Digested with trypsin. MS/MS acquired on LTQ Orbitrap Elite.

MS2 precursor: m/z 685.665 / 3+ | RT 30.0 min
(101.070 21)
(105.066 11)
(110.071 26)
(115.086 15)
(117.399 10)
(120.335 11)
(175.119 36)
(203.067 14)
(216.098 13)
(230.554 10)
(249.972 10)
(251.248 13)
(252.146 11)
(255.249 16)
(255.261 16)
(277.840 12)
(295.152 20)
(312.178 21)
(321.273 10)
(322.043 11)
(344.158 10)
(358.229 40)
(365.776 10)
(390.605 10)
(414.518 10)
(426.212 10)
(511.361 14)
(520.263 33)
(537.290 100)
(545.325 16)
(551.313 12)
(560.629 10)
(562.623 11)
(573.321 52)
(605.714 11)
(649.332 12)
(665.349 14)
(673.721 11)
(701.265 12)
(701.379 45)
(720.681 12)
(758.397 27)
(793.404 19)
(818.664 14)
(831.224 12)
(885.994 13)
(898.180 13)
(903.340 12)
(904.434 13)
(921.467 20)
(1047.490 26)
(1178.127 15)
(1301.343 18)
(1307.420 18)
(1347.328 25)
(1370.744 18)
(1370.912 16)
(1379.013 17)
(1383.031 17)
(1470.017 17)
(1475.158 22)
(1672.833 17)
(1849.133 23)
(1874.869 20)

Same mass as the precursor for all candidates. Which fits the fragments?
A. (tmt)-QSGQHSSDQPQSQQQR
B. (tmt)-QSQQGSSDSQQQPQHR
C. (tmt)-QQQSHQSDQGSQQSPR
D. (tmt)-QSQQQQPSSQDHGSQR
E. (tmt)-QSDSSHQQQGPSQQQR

B, (tmt)-QSQQGSSDSQQQPQHR.

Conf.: 99%
Peak assignments: {"101.070": "immonium Q", "110.071": "immonium H", "175.119": "y1", "203.067": "internal SD", "216.098": "internal SQ", "295.152": "y2-NH3", "312.178": "y2", "344.158": "internal SQQ", "358.229": "b1", "520.263": "y4-NH3", "537.290": "y4", "545.325": "a3", "573.321": "b3", "665.349": "y5", "701.379": "b4", "758.397": "b5", "793.404": "y6", "904.434": "y7-NH3", "921.467": "y7", "1047.490": "b8"}